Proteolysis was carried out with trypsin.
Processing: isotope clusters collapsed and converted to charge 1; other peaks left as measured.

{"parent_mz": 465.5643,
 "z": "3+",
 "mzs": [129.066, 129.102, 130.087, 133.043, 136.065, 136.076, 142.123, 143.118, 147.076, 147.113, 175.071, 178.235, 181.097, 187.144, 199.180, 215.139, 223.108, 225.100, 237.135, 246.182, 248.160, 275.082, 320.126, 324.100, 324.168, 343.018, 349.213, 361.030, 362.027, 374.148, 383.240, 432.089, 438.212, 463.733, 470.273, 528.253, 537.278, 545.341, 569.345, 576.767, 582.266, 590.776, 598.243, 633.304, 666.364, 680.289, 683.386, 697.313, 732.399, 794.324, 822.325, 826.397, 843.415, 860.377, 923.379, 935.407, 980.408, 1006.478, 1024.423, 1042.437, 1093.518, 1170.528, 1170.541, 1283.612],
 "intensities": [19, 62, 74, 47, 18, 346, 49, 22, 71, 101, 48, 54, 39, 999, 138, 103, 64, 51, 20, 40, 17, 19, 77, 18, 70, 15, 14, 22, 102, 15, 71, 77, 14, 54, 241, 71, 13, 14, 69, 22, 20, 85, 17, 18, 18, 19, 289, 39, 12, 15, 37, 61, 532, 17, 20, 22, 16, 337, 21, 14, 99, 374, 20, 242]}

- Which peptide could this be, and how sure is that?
  TISSYC[Carbamidomethyl]NVSHVK 0.99

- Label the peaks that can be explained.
  129.102 = y1-H2O+; 130.087 = y1-NH3+; 133.043 = imm(C(cam)); 136.076 = imm(Y); 147.076 = internal-SS-CO; 147.113 = y1+; 175.071 = internal-SS; 187.144 = a2+; 215.139 = b2+; 225.100 = internal-SH; 237.135 = internal-HV; 246.182 = y2+; 275.082 = internal-C[Carbamidomethyl]N; 324.100 = internal-YC[Carbamidomethyl]; 324.168 = internal-VSH; 374.148 = internal-C[Carbamidomethyl]NV; 383.240 = y3+; 438.212 = internal-NVSH; 470.273 = y4+; 569.345 = y5+; 582.266 = y10-NH3++; 590.776 = y10++; 666.364 = y6-NH3+; 683.386 = y6+; 826.397 = y7-NH3+; 843.415 = y7+; 1006.478 = y8+; 1093.518 = y9+

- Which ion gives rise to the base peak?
  The peak at m/z 187.144 is the ion a2+, which here means the first 2 residues (TI), charge 1+, minus CO.

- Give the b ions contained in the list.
  b2.

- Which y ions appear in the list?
  y1, y2, y3, y4, y5, y6, y7, y8, y9 and y10.